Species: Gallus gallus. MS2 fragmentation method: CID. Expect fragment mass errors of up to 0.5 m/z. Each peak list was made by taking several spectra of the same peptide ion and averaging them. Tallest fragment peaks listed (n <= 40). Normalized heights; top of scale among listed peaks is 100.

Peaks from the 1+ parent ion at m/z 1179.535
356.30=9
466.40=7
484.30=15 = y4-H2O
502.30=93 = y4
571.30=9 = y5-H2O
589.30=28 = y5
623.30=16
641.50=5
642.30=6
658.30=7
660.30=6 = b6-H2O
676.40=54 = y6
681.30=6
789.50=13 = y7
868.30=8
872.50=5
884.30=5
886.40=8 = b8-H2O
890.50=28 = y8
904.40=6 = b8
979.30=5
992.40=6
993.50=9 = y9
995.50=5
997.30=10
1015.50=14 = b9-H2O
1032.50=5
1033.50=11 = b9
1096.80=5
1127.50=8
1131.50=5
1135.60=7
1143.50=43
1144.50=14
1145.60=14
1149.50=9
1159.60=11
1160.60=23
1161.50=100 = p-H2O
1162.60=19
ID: WCTISSPEEK
Estimated confidence: 0.99
Modified residues: none | Molecular formula: C51H78N12O18S | Calculated monoisotopic mass: 1178.5278 Da | Matched intensity: 60% | Organism: Gallus gallus